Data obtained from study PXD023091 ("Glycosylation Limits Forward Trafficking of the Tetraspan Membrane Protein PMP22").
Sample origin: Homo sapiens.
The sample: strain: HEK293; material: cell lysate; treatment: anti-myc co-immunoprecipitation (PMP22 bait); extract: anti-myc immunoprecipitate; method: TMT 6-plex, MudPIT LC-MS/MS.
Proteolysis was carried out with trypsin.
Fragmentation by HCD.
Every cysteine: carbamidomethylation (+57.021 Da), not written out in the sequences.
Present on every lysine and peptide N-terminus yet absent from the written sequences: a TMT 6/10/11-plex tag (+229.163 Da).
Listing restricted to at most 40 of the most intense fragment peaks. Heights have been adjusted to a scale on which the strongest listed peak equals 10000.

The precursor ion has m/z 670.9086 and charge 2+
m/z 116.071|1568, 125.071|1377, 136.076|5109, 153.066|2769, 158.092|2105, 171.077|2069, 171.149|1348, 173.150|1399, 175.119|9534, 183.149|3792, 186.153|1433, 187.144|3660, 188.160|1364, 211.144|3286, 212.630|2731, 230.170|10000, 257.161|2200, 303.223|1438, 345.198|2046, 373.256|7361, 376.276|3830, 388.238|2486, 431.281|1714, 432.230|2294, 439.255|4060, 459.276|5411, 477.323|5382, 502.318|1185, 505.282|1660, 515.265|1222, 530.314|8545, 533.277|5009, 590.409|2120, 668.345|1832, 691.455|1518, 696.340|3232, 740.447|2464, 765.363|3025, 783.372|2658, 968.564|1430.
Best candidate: TGAAPIIDVVR 99%
Calculated mass: 1339.8026 Da; Precursor error: +0.0 ppm; Share of listed intensity explained: 47%; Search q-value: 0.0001; Neutral mass: 1339.803 Da; Residues whose order the peaks leave open: T1-G2, P5-I6, I7-D8
Ions assigned: 230.170 -> whole tag; 175.119 -> y1+; 530.314 -> b4+; 373.256 -> y3+; 459.276 -> b3+; 439.255 -> internal PIID; 388.238 -> b2+; 740.447 -> b6+; 257.161 -> y2-NH3+; 158.092 -> y1-NH3+; 431.281 -> a3+; 303.223 -> a1+; 968.564 -> b8+; 502.318 -> a4+